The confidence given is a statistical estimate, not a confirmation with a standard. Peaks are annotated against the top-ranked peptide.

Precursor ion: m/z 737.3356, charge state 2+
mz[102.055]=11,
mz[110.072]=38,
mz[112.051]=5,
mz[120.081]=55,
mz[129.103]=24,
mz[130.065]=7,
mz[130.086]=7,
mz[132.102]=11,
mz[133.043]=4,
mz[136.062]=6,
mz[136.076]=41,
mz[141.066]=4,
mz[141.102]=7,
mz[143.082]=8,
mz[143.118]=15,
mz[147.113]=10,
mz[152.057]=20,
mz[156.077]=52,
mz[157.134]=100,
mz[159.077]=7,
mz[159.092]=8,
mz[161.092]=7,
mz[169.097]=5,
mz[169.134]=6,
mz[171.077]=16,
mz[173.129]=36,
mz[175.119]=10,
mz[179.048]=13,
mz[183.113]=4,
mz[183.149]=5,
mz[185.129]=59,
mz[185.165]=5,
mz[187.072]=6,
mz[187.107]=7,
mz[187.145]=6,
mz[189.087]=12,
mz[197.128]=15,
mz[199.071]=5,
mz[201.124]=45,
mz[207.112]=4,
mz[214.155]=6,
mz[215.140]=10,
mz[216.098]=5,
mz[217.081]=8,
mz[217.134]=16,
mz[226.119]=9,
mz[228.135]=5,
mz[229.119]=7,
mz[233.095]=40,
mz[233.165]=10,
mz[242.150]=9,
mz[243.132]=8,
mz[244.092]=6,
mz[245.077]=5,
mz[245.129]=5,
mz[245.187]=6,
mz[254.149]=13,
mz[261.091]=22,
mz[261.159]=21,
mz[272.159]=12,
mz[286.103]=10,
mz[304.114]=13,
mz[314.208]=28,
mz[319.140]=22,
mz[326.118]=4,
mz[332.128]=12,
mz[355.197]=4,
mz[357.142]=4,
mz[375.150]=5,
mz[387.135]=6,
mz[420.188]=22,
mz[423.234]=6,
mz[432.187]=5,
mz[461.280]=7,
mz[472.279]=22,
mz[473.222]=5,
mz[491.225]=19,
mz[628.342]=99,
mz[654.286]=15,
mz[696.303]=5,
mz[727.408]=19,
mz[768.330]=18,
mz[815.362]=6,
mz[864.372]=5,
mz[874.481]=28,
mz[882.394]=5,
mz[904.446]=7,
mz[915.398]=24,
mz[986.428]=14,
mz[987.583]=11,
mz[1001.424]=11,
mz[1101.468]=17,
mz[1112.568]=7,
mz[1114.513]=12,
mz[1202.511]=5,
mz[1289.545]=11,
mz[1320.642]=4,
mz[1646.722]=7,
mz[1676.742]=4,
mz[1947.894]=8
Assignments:
* 156.077 = y1 +H
* 319.140 = y2 +Y
* 420.188 = y3 +T
* 491.225 = y4 +A
* 654.286 = y5 +Y
* 768.330 = y6 +N
* 915.398 = y7 +F
* 986.428 = y8 +A
* 1101.468 = y9 +D
* 1202.511 = y10 +T
* 1289.545 = y11 +S
* 185.129 = b2 +AL
* 272.159 = b3 +S
* 254.149 = b3-18
* 355.197 = b4-18
* 157.134 = a2
* 286.103 = int STD-18
* 304.114 = int STD
* 375.150 = int STDA
* 110.072 = imm. H
* 120.081 = imm. F
* 136.076 = imm. Y
Possible peptides:
1. ALSTDAFNYATYH: firm
Molecular formula: C67H92N16O22 | Matched intensity: 39% | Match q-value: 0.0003 | From protein: Carboxypeptidase A1 (Cpa1, Q7TPZ8) | Residues: 111-123 | Neutral mass: 1472.657 Da | Residues whose order the peaks leave open: A1-L2

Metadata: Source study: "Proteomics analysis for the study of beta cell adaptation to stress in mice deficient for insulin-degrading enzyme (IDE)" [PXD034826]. The sample was sourced from Mus musculus. The study asks how deficiency of insulin-degrading enzyme (IDE) affects protein homeostasis and the unfolded protein response in pancreatic beta cells. Islets from three IDE knockout and three wild-type non-obese diabetic (NOD) mice were compared by label-free proteomics, each sample injected three times. Conditions of this sample: strain: NOD; material: pancreatic islets. Digest: trypsin. Instrument | timsTOF. The software merged each recognised isotope cluster into one peak at charge 1.